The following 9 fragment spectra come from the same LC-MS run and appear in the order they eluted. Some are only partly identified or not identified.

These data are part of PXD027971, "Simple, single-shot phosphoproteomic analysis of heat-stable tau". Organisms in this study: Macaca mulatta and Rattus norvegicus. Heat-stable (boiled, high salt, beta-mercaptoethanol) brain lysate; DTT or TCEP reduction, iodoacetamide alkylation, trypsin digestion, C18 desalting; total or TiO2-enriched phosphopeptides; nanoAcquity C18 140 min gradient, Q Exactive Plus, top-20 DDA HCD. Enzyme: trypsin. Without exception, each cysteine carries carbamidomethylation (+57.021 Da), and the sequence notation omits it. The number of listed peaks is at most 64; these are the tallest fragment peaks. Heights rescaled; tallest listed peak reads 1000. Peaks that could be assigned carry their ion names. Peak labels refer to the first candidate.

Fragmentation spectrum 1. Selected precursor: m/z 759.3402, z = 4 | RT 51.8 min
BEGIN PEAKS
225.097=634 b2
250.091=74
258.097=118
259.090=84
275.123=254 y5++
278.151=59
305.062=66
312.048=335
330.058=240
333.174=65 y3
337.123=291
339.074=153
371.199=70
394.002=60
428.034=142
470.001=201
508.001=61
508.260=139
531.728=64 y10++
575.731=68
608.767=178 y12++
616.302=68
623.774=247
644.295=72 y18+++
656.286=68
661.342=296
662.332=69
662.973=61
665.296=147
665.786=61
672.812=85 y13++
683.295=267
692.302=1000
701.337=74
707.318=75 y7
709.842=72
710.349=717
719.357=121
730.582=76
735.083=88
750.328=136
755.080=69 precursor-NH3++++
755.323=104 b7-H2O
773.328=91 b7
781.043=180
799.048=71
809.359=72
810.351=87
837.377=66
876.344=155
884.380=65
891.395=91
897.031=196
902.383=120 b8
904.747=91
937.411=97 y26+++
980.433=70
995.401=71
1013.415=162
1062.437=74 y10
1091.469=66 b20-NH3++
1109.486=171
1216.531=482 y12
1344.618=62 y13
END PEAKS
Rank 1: HSPGVS[+79.9663]KEDSEEQTVKPGPEEGTSEEGK (0.45); or HS[+79.9663]PGVSKEDSEEQTVKPGPEEGTSEEGK (0.40); or other (0.15)
These differ only in where the modification sits.

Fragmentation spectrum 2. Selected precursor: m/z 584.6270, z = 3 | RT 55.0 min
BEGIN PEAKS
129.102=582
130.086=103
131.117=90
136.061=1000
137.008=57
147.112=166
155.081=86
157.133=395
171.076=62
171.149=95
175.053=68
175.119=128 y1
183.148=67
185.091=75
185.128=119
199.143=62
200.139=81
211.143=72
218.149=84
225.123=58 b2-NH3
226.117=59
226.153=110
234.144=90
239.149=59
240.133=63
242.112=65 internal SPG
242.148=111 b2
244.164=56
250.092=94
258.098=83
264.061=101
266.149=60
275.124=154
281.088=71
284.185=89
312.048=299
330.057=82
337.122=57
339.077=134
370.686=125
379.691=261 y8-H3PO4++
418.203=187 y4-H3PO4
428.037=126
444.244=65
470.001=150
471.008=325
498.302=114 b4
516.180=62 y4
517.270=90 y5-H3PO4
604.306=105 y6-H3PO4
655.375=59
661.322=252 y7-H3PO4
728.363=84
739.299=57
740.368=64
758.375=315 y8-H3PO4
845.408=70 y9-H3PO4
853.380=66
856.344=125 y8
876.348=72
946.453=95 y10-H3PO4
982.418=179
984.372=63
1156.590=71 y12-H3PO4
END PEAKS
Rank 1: LQKQPLTSPGSVSSS[+79.9663]R (0.40); or LQKQPLTSPGSVS[+79.9663]SSR (0.35); or LQKQPLTSPGSVSS[+79.9663]SR (0.25)
These differ only in where the modification sits.

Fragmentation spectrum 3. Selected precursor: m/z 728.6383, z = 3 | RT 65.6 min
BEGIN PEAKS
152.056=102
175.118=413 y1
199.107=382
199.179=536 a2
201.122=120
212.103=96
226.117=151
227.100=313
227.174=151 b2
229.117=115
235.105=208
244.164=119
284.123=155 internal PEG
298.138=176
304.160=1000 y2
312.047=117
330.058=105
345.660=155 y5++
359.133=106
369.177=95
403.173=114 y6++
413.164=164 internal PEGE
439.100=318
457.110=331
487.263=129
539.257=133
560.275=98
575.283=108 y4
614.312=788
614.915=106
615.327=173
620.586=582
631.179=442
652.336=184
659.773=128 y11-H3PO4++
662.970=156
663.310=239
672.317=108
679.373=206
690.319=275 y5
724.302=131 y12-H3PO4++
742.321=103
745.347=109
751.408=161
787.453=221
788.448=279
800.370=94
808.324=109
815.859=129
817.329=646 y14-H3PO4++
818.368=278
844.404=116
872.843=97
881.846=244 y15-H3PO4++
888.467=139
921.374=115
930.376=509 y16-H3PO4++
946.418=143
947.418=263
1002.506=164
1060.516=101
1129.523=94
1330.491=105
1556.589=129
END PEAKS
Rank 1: LLPEGEETVES[+79.9663]DDDRDER (0.70); or LLPEGEET[+79.9663]VESDDDRDER (0.30)
These differ only in where the modification sits.

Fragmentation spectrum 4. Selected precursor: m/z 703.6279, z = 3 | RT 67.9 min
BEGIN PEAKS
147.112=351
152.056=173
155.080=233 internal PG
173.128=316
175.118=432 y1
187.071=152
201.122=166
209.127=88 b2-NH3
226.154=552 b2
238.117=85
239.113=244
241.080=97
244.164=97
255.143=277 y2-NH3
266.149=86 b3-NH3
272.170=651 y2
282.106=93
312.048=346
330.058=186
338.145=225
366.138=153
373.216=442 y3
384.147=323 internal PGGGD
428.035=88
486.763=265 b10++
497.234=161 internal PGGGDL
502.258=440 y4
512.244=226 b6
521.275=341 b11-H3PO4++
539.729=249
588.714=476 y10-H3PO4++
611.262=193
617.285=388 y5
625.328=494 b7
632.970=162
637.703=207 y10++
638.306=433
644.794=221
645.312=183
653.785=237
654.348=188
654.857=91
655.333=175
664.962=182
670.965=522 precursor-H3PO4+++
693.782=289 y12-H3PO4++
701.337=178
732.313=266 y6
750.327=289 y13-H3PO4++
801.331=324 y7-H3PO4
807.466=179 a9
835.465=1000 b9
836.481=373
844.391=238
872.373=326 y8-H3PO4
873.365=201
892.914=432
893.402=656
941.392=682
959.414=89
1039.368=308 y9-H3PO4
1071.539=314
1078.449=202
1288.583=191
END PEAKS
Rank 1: KPGGGDLPLHS[+79.9663]AS[+79.9663]DDETPR (0.99)
PTMs: phosphorylation on S11 and phosphorylation on S13 | Elemental formula: C81H131N25O37P2

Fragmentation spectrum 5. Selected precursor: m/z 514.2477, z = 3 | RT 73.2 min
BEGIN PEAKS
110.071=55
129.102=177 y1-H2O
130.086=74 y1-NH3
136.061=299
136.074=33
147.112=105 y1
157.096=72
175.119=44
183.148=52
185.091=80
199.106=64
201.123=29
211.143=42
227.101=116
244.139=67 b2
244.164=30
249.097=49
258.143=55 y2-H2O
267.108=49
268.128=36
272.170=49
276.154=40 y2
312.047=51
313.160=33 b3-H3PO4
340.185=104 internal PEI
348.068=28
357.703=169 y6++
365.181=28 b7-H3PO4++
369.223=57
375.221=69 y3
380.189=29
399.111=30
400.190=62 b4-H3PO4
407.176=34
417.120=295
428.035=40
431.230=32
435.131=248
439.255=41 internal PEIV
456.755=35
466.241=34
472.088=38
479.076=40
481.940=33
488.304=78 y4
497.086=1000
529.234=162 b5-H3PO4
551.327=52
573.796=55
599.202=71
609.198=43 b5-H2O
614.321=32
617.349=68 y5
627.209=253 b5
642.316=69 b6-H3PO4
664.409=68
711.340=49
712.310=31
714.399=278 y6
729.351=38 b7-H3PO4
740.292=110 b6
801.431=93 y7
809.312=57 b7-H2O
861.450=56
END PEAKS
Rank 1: RSS[+79.9663]SELSPEIVEK (0.75); or RSSS[+79.9663]ELSPEIVEK (0.15); or RS[+79.9663]SSELSPEIVEK (0.05)
These differ only in where the modification sits.

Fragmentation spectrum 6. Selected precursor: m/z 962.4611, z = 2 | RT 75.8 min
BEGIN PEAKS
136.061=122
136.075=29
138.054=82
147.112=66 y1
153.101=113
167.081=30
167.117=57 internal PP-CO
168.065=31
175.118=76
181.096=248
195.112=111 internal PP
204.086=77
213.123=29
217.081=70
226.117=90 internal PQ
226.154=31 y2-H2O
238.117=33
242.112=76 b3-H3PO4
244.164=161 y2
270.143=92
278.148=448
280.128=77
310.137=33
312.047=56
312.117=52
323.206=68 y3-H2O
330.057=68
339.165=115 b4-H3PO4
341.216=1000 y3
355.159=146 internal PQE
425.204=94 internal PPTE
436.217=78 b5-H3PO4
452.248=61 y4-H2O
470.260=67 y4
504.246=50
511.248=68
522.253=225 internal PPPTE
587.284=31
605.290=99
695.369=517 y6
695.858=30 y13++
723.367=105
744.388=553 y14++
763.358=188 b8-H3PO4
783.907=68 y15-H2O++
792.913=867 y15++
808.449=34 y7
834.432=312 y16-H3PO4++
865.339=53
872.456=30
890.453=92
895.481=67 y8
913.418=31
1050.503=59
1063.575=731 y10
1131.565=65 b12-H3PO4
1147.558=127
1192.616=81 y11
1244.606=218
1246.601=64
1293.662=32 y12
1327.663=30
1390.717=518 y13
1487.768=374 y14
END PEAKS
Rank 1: SAT[+79.9663]PPPTEPASLPQEPPK (0.95); or S[+79.9663]ATPPPTEPASLPQEPPK (0.05)
These differ only in where the modification sits.
PTMs: phosphorylation on T3 | Elemental formula: C82H131N20O31P

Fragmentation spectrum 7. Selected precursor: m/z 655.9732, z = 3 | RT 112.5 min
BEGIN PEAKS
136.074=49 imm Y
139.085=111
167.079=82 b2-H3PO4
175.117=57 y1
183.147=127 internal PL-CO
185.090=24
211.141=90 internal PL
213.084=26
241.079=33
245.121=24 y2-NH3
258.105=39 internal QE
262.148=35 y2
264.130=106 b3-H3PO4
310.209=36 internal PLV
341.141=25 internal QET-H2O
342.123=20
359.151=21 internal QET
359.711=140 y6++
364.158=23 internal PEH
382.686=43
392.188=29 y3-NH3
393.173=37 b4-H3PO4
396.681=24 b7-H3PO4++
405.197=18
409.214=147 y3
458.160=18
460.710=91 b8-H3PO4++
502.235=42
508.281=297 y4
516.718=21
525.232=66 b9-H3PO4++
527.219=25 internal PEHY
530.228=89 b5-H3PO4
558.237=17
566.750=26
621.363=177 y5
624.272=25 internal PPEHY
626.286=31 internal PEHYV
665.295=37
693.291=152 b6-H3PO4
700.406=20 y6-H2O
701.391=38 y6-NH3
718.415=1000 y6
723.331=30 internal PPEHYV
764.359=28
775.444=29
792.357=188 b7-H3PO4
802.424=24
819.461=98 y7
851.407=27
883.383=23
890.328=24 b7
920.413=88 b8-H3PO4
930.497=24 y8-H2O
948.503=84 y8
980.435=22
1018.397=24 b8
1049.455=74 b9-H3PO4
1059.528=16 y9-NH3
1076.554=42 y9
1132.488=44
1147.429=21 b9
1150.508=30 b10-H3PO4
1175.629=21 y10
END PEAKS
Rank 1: S[+79.9663]PPEHYVQETPLVFSR (0.99)
PTMs: phosphorylation on S1 | Elemental formula: C86H129N22O29P

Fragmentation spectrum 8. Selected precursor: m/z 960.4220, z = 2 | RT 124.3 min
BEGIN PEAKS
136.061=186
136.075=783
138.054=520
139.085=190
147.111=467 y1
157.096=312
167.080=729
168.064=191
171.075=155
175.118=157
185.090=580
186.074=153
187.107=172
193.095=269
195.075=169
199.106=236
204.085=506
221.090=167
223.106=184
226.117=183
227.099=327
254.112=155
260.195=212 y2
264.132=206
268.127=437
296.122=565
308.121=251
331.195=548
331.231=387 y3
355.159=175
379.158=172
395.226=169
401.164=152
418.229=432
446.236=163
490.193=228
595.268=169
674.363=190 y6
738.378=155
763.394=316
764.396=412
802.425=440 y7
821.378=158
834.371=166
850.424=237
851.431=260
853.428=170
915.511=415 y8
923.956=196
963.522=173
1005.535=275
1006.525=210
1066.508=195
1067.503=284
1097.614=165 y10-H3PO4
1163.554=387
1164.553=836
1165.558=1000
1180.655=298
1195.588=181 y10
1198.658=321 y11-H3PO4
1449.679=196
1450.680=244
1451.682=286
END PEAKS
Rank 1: ETS[+79.9663]PETS[+79.9663]LIQDEVALK (0.65); or ET[+79.9663]SPETS[+79.9663]LIQDEVALK (0.25)
These differ only in where the modification sits.

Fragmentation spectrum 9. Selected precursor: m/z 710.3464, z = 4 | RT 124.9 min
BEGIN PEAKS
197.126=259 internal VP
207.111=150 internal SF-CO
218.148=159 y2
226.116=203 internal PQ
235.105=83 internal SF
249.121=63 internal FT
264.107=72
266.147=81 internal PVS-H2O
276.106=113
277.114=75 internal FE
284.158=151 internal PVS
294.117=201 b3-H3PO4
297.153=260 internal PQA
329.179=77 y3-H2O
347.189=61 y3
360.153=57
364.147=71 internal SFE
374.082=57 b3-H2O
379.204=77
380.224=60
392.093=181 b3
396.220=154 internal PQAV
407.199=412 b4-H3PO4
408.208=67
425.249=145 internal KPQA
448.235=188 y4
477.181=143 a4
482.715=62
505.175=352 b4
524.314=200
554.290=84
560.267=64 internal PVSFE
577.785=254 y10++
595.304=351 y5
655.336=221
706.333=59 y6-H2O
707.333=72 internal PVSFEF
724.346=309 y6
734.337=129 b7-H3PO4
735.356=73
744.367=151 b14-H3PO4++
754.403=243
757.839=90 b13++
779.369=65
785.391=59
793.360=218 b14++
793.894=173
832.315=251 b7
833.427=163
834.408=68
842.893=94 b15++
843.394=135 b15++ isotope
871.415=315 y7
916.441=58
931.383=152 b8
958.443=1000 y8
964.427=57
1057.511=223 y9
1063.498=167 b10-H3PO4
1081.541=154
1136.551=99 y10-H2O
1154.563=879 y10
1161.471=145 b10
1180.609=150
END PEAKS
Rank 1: SS[+79.9663]HLPTEVTEKPQAVPVSFEFTEAK (0.60); or S[+79.9663]SHLPTEVTEKPQAVPVSFEFTEAK (0.40)
These differ only in where the modification sits.